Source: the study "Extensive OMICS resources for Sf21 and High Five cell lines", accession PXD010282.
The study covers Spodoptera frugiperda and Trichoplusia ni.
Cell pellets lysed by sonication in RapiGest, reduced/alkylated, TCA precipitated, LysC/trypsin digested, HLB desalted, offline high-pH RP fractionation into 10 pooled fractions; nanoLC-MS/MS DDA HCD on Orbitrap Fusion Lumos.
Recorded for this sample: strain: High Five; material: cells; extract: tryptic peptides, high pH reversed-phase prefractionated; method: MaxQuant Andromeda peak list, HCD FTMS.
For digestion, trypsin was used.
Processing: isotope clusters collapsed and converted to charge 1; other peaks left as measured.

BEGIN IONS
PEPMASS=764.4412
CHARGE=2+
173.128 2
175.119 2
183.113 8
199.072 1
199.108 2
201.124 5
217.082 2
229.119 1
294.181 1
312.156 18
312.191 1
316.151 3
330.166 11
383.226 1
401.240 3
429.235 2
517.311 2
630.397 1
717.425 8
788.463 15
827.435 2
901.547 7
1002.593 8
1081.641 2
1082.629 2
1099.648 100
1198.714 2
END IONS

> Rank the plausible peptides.
LSEVPTIASITQIR
Est. probability: 0.99

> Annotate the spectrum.
a2 173.13
y1 175.12
b2-H2O 183.11
SE-H2O internal 199.07
PT internal 199.11
b2 201.12
SE internal 217.08
EV internal 229.12
PTI-H2O internal 294.18
b3-H2O 312.16
PTI internal 312.19
SEV internal 316.15
b3 330.17
PTIA internal 383.23
a4 401.24
b4 429.24
y4 517.31
y5 630.40
y6 717.43
y7 788.46
y8 901.55
y9 1002.59
y10-H2O 1081.64
y10-NH3 1082.63
y10 1099.65
y11 1198.71

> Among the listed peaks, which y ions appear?
y1, y4, y5, y6, y7, y8, y9, y10 and y11.